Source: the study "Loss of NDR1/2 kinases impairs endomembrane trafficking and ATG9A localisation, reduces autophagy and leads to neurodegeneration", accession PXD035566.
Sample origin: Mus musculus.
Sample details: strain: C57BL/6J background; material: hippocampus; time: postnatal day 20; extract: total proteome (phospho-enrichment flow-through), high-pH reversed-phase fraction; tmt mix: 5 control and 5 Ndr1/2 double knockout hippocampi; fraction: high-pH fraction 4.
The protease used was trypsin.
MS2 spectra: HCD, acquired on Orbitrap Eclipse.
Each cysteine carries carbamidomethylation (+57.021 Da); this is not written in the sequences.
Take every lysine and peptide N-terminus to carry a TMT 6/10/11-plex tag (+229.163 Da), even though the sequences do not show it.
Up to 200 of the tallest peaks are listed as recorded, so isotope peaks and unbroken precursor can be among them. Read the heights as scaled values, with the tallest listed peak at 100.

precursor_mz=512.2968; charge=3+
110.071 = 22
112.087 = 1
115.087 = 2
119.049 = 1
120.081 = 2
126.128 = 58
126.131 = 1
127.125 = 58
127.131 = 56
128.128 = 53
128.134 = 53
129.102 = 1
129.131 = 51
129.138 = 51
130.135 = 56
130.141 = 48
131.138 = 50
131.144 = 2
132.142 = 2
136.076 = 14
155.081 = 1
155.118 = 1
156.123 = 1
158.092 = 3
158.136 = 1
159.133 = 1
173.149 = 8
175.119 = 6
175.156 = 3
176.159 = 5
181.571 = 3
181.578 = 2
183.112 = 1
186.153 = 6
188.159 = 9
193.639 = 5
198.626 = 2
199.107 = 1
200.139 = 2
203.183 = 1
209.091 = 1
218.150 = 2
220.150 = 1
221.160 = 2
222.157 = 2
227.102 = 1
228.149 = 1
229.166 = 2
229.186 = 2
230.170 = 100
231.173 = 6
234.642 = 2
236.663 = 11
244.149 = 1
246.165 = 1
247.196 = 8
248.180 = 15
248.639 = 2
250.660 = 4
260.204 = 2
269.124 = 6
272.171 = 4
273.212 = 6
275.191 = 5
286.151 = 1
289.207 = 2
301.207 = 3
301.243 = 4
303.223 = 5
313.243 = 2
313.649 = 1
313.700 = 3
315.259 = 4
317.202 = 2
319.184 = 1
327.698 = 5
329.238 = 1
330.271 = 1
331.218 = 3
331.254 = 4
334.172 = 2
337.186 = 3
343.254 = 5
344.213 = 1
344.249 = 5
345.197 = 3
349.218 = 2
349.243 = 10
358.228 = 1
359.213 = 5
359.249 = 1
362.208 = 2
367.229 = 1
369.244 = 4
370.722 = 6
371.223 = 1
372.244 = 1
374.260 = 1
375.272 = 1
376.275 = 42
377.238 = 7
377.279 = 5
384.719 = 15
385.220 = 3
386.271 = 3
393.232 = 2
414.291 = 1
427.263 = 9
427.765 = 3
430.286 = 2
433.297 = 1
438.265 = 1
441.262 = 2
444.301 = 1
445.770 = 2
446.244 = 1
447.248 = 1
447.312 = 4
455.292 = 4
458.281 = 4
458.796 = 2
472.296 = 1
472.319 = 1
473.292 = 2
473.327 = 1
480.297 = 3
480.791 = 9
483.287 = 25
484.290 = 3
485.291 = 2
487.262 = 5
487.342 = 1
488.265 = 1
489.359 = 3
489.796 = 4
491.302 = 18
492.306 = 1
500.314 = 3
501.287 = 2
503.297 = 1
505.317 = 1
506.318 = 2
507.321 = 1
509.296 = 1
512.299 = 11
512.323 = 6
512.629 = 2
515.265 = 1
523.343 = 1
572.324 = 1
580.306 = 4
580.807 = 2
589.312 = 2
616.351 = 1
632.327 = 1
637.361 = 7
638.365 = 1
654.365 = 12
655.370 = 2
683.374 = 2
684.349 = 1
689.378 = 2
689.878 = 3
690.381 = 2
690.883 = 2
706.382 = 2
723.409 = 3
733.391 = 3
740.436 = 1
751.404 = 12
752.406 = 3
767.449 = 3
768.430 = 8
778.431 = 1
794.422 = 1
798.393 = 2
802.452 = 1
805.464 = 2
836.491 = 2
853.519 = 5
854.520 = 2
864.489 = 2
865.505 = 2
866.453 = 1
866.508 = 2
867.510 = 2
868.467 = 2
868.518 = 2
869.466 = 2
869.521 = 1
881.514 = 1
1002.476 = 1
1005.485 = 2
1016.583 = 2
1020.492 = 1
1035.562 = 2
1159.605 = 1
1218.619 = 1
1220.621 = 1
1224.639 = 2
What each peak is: 376.275 = y1, 491.302 = y2, 654.365 = y3, 767.449 = y4, 1035.562 = y7, 386.271 = b1, 193.639 = b1++, 500.314 = b2, 250.660 = b2++, 327.698 = b4++, 768.430 = b5, 384.719 = b5++, 881.514 = b6, 441.262 = b6++, 1159.605 = b8, 580.306 = b8++, 359.249 = y1-NH3, 473.292 = y2-H2O, 483.287 = b2-NH3, 637.361 = b4-NH3, 319.184 = b4-NH3++, 751.404 = b5-NH3, 864.489 = b6-NH3, 472.319 = a2, 740.436 = a5, 853.519 = a6, 512.299 = precursor+++, 269.124 = internal NPG, 112.087 = imm. R-NH3, 136.076 = imm. Y, 230.170 = whole tag, 126.128 = tag reporter, 126.131 = tag reporter, 127.125 = tag reporter, 127.131 = tag reporter, 128.128 = tag reporter, 128.134 = tag reporter, 129.131 = tag reporter, 129.138 = tag reporter, 130.135 = tag reporter, 130.141 = tag reporter, 131.138 = tag reporter, 131.144 = tag reporter, 132.142 = tag reporter M+1, 231.173 = whole tag M+1, 377.279 = y1 M+1, 385.220 = b5++ M+1, 484.290 = b2-NH3 M+1, 485.291 = b2-NH3 M+2, 492.306 = y2 M+1, 512.629 = precursor+++ M+1, 580.807 = b8++ M+1, 638.365 = b4-NH3 M+1, 655.370 = y3 M+1, 752.406 = b5-NH3 M+1, 854.520 = a6 M+1
Shortlist: {"RNPGNLYDK": "99%"}
Elemental formula: C62[13C]8H113N17[15N]2O19
Calculated mass: 1533.8669 Da
Bonds covered: 7 of 8
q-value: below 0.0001
Protein match: Dolichyl-diphosphooligosaccharide--protein glycosyltransferase subunit STT3B (Stt3b, Q3TDQ1)
Position in protein: 502-510
Organism: Mus musculus
Observed mass: 1533.869 Da
Residues whose order the peaks leave open: P3-G4